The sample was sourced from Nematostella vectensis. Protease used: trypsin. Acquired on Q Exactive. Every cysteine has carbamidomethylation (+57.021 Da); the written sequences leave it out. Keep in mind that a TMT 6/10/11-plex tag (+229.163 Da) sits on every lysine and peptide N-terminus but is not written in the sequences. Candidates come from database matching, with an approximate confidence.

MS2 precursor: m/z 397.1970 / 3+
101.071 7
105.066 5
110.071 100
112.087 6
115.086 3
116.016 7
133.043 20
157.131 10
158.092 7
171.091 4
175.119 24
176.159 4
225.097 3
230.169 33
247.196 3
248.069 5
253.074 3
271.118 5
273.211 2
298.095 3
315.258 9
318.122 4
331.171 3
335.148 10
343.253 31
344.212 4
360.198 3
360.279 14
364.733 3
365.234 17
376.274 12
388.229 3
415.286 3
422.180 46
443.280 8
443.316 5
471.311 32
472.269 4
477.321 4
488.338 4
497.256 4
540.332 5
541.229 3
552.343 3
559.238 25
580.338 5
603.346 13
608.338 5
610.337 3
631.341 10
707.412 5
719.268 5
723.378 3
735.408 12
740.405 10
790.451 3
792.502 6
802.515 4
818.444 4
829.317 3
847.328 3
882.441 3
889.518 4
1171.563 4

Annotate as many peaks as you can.
101.071 [Imm-Q], 110.071 [Imm-H], 112.087 [Imm-R-NH3], 133.043 [Imm-C(cam)], 158.092 [y1-NH3], 175.119 [y1], 225.097 [internal HS], 230.169 [cleaved tag], 248.069 [internal SC], 271.118 [y4-H2O(2+)], 298.095 [internal CH], 315.258 [a1], 318.122 [y2-NH3], 335.148 [y2], 343.253 [b1], 422.180 [y3], 443.316 [a2], 471.311 [b2], 541.229 [y4-H2O], 559.238 [y4], 603.346 [a3], 631.341 [b3], 719.268 [y5], 829.317 [y6-H2O], 847.328 [y6]

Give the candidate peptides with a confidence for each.
LQCHSCR (prob. 99%)

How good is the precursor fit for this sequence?
The computed m/z is 397.1971; the error is therefore -0.3 ppm.

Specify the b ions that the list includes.
b1, b2 and b3.